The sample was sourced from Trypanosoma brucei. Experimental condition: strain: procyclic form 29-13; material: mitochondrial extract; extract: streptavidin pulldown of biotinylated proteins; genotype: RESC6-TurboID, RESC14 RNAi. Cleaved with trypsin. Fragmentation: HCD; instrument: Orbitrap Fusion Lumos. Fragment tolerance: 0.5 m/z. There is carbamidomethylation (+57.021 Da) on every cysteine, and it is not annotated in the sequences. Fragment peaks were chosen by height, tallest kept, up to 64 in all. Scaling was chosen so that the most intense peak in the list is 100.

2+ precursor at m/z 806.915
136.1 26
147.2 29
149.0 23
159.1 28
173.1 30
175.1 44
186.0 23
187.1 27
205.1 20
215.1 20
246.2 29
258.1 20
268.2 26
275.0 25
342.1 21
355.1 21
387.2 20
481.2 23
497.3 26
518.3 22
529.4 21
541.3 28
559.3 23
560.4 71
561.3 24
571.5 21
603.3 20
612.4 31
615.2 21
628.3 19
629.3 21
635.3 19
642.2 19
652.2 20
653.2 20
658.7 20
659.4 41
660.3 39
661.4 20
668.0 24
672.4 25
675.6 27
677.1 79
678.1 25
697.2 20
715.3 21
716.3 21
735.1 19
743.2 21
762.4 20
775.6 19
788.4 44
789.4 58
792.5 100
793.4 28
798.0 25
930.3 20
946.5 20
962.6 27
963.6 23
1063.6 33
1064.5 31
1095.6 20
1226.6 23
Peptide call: ATLTYTGLPQEYQK 0.99
Formula: C73H113N17O24
Calculated mass: 1611.8144 Da
Explained intensity: 21%
Backbone bonds with an ion: 6 of 13
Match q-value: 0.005
From protein: Uncharacterized protein (Tb04.2H8.1000, Q583W9)
Precursor neutral mass: 1611.815 Da
Fragment assignments:
136.1: imm Y
147.2: y1
173.1: b2
268.2: b3-H2O
387.2: b4
792.5: y6
793.4: y6 13C
798.0: precursor-H2O++
962.6: y8
1063.6: y9
1226.6: y10